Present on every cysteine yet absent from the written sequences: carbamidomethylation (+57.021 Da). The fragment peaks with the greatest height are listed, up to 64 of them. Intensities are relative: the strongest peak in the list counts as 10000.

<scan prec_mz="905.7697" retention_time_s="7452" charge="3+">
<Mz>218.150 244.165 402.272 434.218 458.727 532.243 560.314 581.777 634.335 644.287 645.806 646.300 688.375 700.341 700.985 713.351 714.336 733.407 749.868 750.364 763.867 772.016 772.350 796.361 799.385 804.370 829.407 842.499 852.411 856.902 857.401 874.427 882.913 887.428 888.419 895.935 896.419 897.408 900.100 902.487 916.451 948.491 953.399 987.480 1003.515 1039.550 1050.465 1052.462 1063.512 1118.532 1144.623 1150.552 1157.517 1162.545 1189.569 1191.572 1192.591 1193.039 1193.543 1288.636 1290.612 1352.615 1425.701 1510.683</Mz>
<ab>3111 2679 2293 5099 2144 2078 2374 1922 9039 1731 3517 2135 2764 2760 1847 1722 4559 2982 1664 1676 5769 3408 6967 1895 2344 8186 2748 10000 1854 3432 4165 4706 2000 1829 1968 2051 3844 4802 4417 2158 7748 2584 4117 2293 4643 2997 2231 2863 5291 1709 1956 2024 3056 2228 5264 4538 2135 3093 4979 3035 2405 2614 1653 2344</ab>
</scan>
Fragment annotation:
| m/z | ion |
|---|---|
| 218.15 | y2 +AK |
| 402.27 | y4 +AI |
| 1003.52 | y10 |
| 1118.53 | y11 +D |
| 1189.57 | y12 +A |
| 1288.64 | y13 +V |
| 1425.70 | y14 +H |
| 713.35 | y14(2+) |
| 532.24 | b8(2+) |
| 1162.55 | b9 +V |
| 581.78 | b9(2+) |
| 1290.61 | b10 +Q |
| 645.81 | b10(2+) |
| 714.34 | b11(2+) +H |
| 763.87 | b12(2+) +V |
| 799.39 | b13(2+) +A |
| 856.90 | b14(2+) +D |
| 1050.47 | b18(2+) |
| 1157.52 | b20(2+) +VD |
| 1193.04 | b21(2+) +A |
| 900.10 | prec-NH3(3+) |
| 857.40 | b14(2+) M+1 |
| 1193.54 | b21(2+) M+1 |
Proposed sequence: RYEAYGWHVQHVADGNTDVDAIAK (90%)
Precursor error: +1.3 ppm

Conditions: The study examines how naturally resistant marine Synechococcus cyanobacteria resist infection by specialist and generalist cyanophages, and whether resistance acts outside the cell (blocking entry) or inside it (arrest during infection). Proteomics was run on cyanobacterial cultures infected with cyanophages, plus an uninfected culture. Protein digestion was performed with trypsin. Mass spectrometer Q Exactive, fragmentation HCD.